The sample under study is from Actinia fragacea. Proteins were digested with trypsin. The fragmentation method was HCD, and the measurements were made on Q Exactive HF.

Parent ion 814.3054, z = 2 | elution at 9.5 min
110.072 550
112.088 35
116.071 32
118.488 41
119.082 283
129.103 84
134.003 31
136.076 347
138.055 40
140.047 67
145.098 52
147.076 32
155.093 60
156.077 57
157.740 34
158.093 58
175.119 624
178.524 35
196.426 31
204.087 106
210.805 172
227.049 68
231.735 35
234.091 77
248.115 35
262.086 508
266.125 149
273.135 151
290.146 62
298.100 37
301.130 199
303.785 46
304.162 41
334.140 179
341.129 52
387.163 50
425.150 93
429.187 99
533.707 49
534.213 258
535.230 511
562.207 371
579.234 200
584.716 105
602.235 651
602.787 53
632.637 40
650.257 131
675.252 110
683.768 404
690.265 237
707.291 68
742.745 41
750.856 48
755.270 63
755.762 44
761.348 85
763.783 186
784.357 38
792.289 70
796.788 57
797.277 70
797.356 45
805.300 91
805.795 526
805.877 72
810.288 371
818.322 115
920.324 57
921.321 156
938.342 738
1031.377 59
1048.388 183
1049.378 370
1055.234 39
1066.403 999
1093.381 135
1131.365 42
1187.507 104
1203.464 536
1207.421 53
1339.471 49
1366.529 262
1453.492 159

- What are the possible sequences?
  TC[Carbamidomethyl]YHQQC[Carbamidomethyl]DNMDR [0.99]

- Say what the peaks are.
  110.072  imm(H)
112.088  imm(R-NH3)
136.076  imm(Y)
158.093  y1-NH3+
175.119  y1+
234.091  a2+
262.086  b2+
266.125  internal HQ
273.135  internal YH-CO
290.146  y2+
301.130  internal YH
425.150  b3+
429.187  internal YHQ
533.707  y8++
534.213  a4+
535.230  y4+
562.207  b4+
602.235  y9++
650.257  y5+
675.252  y10-NH3++
683.768  y10++
690.265  b5+
755.270  y11-NH3++
763.783  y11++
805.300  parent-H2O++
805.795  parent-NH3++
810.288  y6+
818.322  b6+
921.321  y7-NH3+
938.342  y7+
1048.388  y8-H2O+
1049.378  y8-NH3+
1066.403  y8+
1093.381  b8+
1203.464  y9+
1207.421  b9+
1366.529  y10+
1453.492  b11+

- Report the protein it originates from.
  Uncharacterized protein LOC116286317 (LOC116286317, A0A6P8H7E4, Actinia tenebrosa), residues 321 to 332 (shared; other genes: 1).

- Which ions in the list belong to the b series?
  b2, b3, b4, b5, b6, b8, b9 and b11.